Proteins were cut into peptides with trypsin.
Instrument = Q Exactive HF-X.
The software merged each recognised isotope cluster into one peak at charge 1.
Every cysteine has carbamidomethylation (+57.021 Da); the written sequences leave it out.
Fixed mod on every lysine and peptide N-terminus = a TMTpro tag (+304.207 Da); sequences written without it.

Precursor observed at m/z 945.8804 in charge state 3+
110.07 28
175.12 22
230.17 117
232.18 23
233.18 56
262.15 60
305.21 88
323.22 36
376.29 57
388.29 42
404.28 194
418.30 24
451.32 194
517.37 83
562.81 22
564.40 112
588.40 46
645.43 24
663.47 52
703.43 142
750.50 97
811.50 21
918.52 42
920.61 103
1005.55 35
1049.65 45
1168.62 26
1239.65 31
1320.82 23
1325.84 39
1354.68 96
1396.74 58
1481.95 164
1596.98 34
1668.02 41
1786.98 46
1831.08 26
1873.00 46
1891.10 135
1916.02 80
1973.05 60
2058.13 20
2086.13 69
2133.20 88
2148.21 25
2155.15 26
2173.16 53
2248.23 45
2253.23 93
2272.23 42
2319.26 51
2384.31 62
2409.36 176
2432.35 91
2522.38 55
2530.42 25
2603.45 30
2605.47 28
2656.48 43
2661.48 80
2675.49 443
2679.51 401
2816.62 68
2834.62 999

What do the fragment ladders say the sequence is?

A precursor at m/z 945.8804 with charge 3+ means a neutral mass of 2834.619 Da.

y ions in order from the C-terminus, measured from water plus a proton (19.018):
y1 451.32: +432.30 = K(+304.21)
y2 564.40: +113.08 = L/I
y3 663.47: +99.07 = V
y4 750.50: +87.03 = S
y6 920.61: +170.11 = a gap (could be A + V, or G + L/I, in either order)
y7 1049.65: +129.04 = E
y8 1481.95: +432.30 = K(+304.21)
y9 1596.98: +115.03 = D
y10 1668.02: +71.04 = A
y11 1831.08: +163.06 = Y
y ion 2133.20: +302.12 = residues left unassigned
y ion 2248.23: +115.03 = D
y ion 2319.26: +71.03 = A
y ion 2432.35: +113.09 = L/I
Delta (MH+ - last y): 403.28 = V with the terminal +304.21

b series | from N-terminus | start H+ (1.007):
b1 404.28: +403.27 = V with the terminal +304.21
b2 517.37: +113.09 = L/I
b3 588.40: +71.03 = A
b4 703.43: +115.03 = D
b6 918.52: +215.09 = a gap (could be N + T, or Q + S, in either order)
b7 1005.55: +87.03 = S
b8 1168.62: +163.07 = Y
b9 1239.65: +71.03 = A
b10 1354.68: +115.03 = D
b11 1786.98: +432.30 = K(+304.21)
b12 1916.02: +129.04 = E
b13 1973.05: +57.03 = G
b14 2086.13: +113.08 = L/I
b15 2173.16: +87.03 = S
b16 2272.23: +99.07 = V
The gap from the last b ion to the whole peptide (MH+, less water) is 545.39, which corresponds to a gap (could be K(+304.21) + L/I, in either order)

The steps fix VLAD[215.09]SYADKEGLSVLK, where a mass stands for residues that they leave open. L = Leu or Ile.

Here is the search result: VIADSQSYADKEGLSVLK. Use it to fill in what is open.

- SQ: calculated 215.091, observed 215.09
Calculated mass 2834.621 Da; observed 2834.619 Da.

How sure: 99%
Peak identities:
whole tag 305.21
a1 376.29
b1 404.28
y1 451.32
b2 517.37
y2 564.40
b3 588.40
y3 663.47
b4 703.43
y4 750.50
b6 918.52
y6 920.61
b7 1005.55
y7 1049.65
b8 1168.62
b9 1239.65
b10 1354.68
y8 1481.95
y9 1596.98
y10 1668.02
b11 1786.98
y11 1831.08
b12 1916.02
b13 1973.05
a14 2058.13
b14 2086.13
y14 2133.20
b15-H2O 2155.15
b15 2173.16
y15 2248.23
b16 2272.23
y16 2319.26
y17 2432.35